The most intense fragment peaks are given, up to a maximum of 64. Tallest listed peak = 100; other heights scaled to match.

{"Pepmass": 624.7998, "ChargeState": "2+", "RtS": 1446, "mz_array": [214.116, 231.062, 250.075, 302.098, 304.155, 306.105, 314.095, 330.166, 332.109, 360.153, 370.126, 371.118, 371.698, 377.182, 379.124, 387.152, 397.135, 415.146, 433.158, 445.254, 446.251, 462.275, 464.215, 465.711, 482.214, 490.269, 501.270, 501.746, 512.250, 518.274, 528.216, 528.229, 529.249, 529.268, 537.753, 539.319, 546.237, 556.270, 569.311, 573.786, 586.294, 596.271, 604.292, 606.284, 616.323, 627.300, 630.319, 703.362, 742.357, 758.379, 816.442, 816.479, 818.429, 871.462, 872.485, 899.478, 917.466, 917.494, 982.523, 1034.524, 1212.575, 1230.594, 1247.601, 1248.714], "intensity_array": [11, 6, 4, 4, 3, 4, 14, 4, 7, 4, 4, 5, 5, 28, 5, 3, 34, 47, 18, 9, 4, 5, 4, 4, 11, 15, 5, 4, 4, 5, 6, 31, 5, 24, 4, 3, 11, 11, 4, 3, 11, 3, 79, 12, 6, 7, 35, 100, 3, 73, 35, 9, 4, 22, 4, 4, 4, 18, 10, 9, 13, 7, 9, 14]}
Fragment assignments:
  231.062 b2
  314.095 b3-H2O
  332.109 b3
  415.146 b4-H2O
  433.158 b4
  528.229 b5-H2O
  546.237 b5
  604.292 y6
  627.300 b6-H2O
  703.362 y7
  816.442 y8
  899.478 y9-H2O
  917.494 y9
Best match: DDTTIVDGVGEK
Posterior probability: 0.90
Alternatives: none found
Molecular formula: C51H85N13O23; Matched intensity: 43%; Backbone bonds with an ion: 5 of 11; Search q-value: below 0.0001; Protein match: Chaperonin GroEL (groEL, B8H163); Observed mass: 1247.585 Da

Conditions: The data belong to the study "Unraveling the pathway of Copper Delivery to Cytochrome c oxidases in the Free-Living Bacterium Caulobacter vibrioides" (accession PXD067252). Source organism: Caulobacter vibrioides NA1000. The proteins had been digested by trypsin. The measurements were made on timsTOF Pro.